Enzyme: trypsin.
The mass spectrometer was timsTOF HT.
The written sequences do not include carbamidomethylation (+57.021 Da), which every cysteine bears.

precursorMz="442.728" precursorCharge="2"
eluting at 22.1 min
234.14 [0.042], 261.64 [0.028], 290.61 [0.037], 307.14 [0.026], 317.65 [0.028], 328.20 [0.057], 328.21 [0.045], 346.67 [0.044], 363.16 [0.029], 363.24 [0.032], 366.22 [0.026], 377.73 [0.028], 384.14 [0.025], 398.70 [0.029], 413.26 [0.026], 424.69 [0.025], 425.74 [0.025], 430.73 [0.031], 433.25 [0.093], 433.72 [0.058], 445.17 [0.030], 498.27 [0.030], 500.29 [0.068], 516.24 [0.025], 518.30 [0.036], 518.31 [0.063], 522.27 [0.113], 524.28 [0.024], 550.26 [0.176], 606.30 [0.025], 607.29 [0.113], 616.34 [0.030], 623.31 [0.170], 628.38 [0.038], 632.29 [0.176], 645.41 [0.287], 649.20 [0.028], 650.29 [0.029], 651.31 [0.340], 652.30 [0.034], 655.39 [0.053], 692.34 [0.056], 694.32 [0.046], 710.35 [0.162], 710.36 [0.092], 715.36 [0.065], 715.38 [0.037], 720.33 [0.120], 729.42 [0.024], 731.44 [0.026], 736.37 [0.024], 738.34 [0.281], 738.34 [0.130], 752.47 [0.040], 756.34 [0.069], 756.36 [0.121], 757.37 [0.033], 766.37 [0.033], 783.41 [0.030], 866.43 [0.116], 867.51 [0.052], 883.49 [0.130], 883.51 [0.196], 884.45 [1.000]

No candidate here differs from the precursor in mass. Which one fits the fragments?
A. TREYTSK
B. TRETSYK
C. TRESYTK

TREYTSK, labeled A. b and y ion matches: 6 for A, 3 for B and 3 for C.

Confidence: strong, 90%
Peak annotations: [(234.14, "y2+"), (317.65, "b5-NH3++"), (433.72, "precursor-H2O++"), (498.27, "y4+"), (522.27, "a4+"), (550.26, "b4+"), (623.31, "a5+"), (651.31, "b5+"), (710.35, "a6+"), (720.33, "b6-H2O+"), (738.34, "b6+"), (766.37, "y6-NH3+"), (783.41, "y6+")]